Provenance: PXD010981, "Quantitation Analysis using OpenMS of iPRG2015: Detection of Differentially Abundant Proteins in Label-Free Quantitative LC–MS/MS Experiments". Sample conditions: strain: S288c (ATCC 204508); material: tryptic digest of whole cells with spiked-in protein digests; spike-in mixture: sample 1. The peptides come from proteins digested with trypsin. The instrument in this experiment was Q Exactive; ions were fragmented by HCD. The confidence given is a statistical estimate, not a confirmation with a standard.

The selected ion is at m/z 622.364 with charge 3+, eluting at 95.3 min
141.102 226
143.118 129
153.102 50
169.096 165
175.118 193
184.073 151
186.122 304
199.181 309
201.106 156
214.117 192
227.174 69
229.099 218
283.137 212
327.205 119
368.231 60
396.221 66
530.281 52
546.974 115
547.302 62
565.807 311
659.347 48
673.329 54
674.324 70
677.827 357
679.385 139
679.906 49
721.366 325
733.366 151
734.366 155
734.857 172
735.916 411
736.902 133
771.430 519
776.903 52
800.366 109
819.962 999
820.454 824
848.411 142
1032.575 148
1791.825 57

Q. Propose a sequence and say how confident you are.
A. LLPANLLALGRPAFNER, very strong, 99%

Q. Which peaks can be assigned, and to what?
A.
175.118: y1
199.181: a2
227.174: b2
283.137: y4++
396.221: int(LPAN)
530.281: y9++
546.974: y15+++
565.807: y10++
733.366: y6
735.916: y13++
771.430: y14++
819.962: y15++